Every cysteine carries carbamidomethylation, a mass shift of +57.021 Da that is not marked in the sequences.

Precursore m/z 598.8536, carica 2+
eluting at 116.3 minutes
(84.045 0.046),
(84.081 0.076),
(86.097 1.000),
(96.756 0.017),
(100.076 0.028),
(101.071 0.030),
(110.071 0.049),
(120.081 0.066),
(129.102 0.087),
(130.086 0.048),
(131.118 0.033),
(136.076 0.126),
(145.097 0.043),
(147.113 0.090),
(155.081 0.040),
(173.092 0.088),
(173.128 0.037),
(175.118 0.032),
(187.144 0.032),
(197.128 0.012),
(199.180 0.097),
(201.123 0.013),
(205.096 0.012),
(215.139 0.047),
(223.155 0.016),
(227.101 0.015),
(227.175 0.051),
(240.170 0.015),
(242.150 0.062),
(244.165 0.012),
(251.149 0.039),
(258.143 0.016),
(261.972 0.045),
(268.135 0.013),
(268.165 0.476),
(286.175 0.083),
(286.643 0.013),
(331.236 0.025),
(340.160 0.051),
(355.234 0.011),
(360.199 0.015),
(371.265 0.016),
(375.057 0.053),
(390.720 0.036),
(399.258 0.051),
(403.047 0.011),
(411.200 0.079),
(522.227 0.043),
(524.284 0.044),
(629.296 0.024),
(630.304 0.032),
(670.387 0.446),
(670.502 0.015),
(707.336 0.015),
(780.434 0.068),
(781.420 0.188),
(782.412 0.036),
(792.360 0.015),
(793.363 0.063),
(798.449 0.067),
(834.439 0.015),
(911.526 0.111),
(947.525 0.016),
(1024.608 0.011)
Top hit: ATIIQPNQAIK [confident, 99%]
Modifications: none
Elemental formula: C53H93N15O16
Theoretical neutral mass: 1195.6925 Da
Precursor error: +0.1 ppm
Explained intensity: 77%
Backbone bonds with an ion: 6 of 10
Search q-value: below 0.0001
Residues the ladder does not order: A1-T2, P6-Q8, A9-I10
What each peak is:
147.113: y1
331.236: y3
670.387: y6
798.449: y7
911.526: y8
1024.608: y9
173.092: b2
286.175: b3
399.258: b4
129.102: y1-H2O
130.086: y1-NH3
781.420: y7-NH3
155.081: b2-H2O
268.165: b3-H2O
145.097: a2
371.265: a4
187.144: internal TI-CO
197.128: internal TI-H2O
199.180: internal II-CO
215.139: internal TI
227.175: internal II
242.150: internal IQ
340.160: internal QPN
355.234: internal IIQ
411.200: internal PNQA
524.284: internal PNQAI
84.045: immonium Q-NH3
84.081: immonium K-NH3
86.097: immonium L/I
101.071: immonium Q

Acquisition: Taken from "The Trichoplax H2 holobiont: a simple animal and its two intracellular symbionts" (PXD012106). The sample was taken from Trichoplax sp. H2. Recorded for this sample: material: whole animals. Peptides were produced with trypsin as the protease. Instrument used: Q Exactive. Fragmentation used: HCD.